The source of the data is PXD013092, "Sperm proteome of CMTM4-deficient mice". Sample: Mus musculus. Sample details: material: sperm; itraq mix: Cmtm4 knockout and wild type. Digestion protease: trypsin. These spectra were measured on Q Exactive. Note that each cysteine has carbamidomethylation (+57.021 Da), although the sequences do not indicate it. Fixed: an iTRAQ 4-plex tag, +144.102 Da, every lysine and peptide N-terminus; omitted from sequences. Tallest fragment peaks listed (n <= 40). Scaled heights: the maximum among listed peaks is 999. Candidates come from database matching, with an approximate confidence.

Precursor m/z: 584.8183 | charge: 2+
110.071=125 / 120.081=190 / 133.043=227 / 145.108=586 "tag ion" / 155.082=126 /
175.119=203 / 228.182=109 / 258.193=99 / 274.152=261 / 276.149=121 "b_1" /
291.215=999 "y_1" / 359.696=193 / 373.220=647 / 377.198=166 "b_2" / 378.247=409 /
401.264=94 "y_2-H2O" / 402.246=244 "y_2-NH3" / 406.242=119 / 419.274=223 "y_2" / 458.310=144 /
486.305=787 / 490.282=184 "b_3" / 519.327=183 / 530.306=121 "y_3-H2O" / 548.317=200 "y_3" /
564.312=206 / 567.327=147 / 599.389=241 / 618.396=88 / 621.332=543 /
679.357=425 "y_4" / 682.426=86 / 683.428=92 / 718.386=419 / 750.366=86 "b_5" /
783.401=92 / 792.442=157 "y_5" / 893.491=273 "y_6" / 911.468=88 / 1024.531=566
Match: MTIMEQK
Confidence in the match: secure, 99%
Modified residues: only the fixed ones
Theoretical neutral mass: 1167.6235 Da
Mass error: -1.3 ppm
Cleavages seen: 6 of 6
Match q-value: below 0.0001
Observed mass: 1167.622 Da
Residues whose order the peaks leave open: none